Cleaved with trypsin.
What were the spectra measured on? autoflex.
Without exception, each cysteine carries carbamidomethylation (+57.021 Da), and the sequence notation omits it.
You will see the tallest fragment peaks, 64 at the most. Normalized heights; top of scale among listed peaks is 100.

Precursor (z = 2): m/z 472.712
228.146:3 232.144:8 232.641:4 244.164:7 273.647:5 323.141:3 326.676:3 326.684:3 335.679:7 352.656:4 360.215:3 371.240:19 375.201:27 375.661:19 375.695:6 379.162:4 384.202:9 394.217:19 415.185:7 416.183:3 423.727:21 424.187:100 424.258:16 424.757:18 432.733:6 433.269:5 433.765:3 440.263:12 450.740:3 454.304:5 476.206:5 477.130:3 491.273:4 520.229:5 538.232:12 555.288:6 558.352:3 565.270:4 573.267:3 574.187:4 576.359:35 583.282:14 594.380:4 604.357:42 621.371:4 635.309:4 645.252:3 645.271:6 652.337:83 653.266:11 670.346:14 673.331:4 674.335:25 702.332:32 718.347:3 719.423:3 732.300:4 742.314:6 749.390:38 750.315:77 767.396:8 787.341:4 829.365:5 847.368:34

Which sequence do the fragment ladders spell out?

The neutral mass calculated from the precursor m/z 472.712 and charge 2+ is 943.409 Da.

Beginning at water plus a proton (19.018), read the y ions from the C-terminus:
y(n) 371.240: +352.222 = residues left unassigned
y(n) 538.232: +166.992 = S(+79.97)
y(n) 653.266: +115.034 = D
y(n) 750.315: +97.049 = P
y(n) 847.368: +97.053 = P
From the last y ion to the whole peptide (MH+): 97.05 = P

Together the steps give PPPDS(ph)[352.222 Da], with each open stretch written as its mass.

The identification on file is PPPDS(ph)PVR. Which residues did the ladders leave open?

352.222 = PVR (calculated 352.222)
Peptide mass: 943.416 Da (calculated).

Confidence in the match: 99%
Annotation: y7++ at 424.187, y6-H3PO4 at 652.337, y6 at 750.315, y7-H3PO4 at 749.390, y7 at 847.368, y7-H3PO4++ at 375.201, prec-H3PO4++ at 423.727, y6++ at 375.661, y3 at 371.240, y4-H3PO4 at 440.263, y4 at 538.232, y5 at 653.266, y7-H2O++ at 415.185, y5-H3PO4 at 555.288, y4-H2O at 520.229, b5-H3PO4 at 476.206, y7-H2O at 829.365, y6-H2O at 732.300, b5 at 574.187, b6-H3PO4 at 573.267, y6-H3PO4++ at 326.676